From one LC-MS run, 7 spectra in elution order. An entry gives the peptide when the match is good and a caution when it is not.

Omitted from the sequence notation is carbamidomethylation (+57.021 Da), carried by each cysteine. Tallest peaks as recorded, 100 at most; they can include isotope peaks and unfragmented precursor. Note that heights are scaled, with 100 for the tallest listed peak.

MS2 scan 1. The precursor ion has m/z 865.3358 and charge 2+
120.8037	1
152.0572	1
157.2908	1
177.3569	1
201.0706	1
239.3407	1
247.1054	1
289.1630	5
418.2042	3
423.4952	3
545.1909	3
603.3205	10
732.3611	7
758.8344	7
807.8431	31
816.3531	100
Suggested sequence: DGGQTES(ph)NEEGKENR - 0.60 or DGGQT(ph)ESNEEGKENR - 0.25
Marked peaks (top candidate): 289.1630 = y2, 418.2042 = y3, 603.3205 = y5, 732.3611 = y6, 758.8344 = y14-H3PO4²⁺, 816.3531 = precursor-H3PO4²⁺

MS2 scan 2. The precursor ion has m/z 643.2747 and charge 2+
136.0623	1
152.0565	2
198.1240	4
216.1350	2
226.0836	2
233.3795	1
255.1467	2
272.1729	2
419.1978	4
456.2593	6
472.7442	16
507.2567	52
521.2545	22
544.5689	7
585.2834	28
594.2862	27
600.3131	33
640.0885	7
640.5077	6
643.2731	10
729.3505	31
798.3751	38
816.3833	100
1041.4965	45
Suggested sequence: SSS(ph)KSEGSPSPR - 0.70 or S(ph)SSKSEGSPSPR - 0.15 or SS(ph)SKSEGSPSPR - 0.10
Marked peaks (top candidate): 272.1729 = y2, 456.2593 = y4, 600.3131 = y6, 729.3505 = y7, 816.3833 = y8, 472.7442 = y9²⁺, 255.1467 = y2-NH3, 798.3751 = y8-H2O, 507.2567 = y10-H3PO4²⁺, 594.2862 = precursor-H3PO4²⁺, 643.2731 = precursor²⁺, 198.1240 = int KS-H2O, 216.1350 = int KS

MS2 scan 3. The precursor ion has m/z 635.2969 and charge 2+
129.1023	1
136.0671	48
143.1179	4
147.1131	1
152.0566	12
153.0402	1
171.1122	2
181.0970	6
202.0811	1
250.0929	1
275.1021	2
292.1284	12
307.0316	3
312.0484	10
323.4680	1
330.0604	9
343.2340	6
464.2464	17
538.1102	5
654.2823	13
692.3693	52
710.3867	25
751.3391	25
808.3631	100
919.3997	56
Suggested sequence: AVYQGPGSS(ph)PVK - 0.70 or AVYQGPGS(ph)SPVK - 0.15
Marked peaks (top candidate): 147.1131 = y1, 343.2340 = y3, 654.2823 = y6, 751.3391 = y7, 808.3631 = y8, 171.1122 = b2, 129.1023 = y1-H2O, 710.3867 = y8-H3PO4, 919.3997 = y9-NH3, 143.1179 = a2, 292.1284 = int YQ

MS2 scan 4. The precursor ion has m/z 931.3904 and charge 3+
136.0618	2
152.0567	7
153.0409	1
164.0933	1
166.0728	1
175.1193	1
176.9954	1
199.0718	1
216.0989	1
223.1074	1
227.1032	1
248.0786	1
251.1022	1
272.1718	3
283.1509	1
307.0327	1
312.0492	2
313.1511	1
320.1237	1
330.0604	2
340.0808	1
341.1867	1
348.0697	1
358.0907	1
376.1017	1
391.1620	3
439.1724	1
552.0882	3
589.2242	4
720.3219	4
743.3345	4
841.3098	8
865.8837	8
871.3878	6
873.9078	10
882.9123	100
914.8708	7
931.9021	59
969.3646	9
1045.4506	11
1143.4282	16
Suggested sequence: SYSALSEPEPQSSASQSSGASEADS(ph)PR - 0.60 or none of these - 0.40
Marked peaks: 175.1193 = y1, 272.1718 = y2, 439.1724 = y3, 841.3098 = y7, 969.3646 = y9, 1143.4282 = y11, 914.8708 = y18²⁺, 251.1022 = b2, 743.3345 = y7-H3PO4, 871.3878 = y9-H3PO4, 1045.4506 = y11-H3PO4, 865.8837 = y18-H3PO4²⁺, 320.1237 = b3-H2O, 391.1620 = b4-H2O, 720.3219 = b7-H2O, 223.1074 = a2, 216.0989 = int SGA, 313.1511 = int PQS

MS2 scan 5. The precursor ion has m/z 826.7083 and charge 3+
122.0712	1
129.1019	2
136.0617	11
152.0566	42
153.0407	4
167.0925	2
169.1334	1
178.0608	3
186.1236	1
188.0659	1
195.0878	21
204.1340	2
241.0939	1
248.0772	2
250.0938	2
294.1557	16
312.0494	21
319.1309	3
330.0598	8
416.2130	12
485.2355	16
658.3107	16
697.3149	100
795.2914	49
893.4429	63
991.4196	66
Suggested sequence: GHVTWSLHGPENATPVPDS(ph)PDGK - 0.90
Formula: C105H157N30O38P
Theoretical neutral mass: 2477.1013 Da
Error: +0.7 ppm
Cleavages seen: 7 of 22
Order taken from the database: G1-H2, T4-N12, A13-T14, P15-V16, P17-S19, P20-D21, G22-K23
Marked peaks: 204.1340 = y2, 416.2130 = y4, 795.2914 = y7, 991.4196 = y9, 195.0878 = b2, 294.1557 = b3, 658.3107 = b12²⁺, 129.1019 = y1-H2O, 186.1236 = y2-H2O, 485.2355 = y5-H3PO4, 697.3149 = y7-H3PO4, 893.4429 = y9-H3PO4, 167.0925 = a2

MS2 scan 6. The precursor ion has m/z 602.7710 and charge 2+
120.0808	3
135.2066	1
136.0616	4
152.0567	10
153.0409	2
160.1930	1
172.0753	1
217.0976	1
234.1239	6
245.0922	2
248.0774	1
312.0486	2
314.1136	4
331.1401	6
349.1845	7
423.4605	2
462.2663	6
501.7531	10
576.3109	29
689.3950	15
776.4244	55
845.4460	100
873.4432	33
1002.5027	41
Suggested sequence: NFS(ph)SLNLSSR - 0.98
Formula: C47H78N15O20P
Theoretical neutral mass: 1203.5285 Da
Error: -0.9 ppm
Cleavages seen: 5 of 9
Order taken from the database: N1-S3, S8-R10
Marked peaks: 349.1845 = y3, 462.2663 = y4, 576.3109 = y5, 689.3950 = y6, 776.4244 = y7, 845.4460 = y8-H3PO4, 245.0922 = b2-NH3, 331.1401 = b3-H3PO4, 234.1239 = a2, 120.0808 = immonium F

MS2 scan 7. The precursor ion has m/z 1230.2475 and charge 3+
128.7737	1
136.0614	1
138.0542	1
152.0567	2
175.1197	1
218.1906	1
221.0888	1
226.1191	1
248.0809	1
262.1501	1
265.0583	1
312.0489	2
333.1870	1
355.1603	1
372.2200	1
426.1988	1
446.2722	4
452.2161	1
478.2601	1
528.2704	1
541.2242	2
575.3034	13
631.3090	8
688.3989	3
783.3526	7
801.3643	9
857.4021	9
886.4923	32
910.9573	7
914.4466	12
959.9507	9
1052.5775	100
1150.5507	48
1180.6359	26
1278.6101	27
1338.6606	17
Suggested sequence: EGSLGDELLPLGYAEPEPQEGASAGAPS(ph)PTLELASR - 0.90
Formula: C156H247N40O61P
Theoretical neutral mass: 3687.7193 Da
Error: +0.4 ppm
Cleavages seen: 11 of 35
Order taken from the database: E1-L8, P10-E17, P18-A24, G25-A26, P27-S28, P29-T30, L31-E32
Marked peaks: 175.1197 = y1, 262.1501 = y2, 333.1870 = y3, 446.2722 = y4, 688.3989 = y6, 886.4923 = y8, 1150.5507 = y10, 1278.6101 = y12, 959.9507 = y19²⁺, 801.3643 = b8, 914.4466 = b9, 478.2601 = y9-H3PO4²⁺, 1052.5775 = y10-H3PO4, 1180.6359 = y12-H3PO4, 910.9573 = y19-H3PO4²⁺, 426.1988 = b5-H2O, 541.2242 = b6-H2O, 783.3526 = b8-H2O, 226.1191 = int PQ, 265.0583 = int PS(ph), 355.1603 = int EPQ, 452.2161 = int PEPQ, 631.3090 = int PLGYAE

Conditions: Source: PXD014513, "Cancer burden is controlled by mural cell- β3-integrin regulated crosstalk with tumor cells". The sample was prepared from Mus musculus. The study asks how beta3-integrin on mural cells (pericytes) controls paracrine crosstalk with tumor cells. Phosphoproteomes were compared between wild-type and beta3-integrin-null pericytes, and between B16F0 melanoma cells treated for 24 hours with conditioned medium from wild-type or beta3-integrin-null pericytes. Lysis in 8 M urea, dilution to 2 M with HEPES, trypsin digestion, Oasis-HLB desalting, TiO2 phosphopeptide enrichment; LC-MS/MS on Q Exactive Plus. Experimental condition: extract: TiO2 phosphopeptide enrichment. Protein cleavage by trypsin. Mass spectrometer: Q Exactive Plus.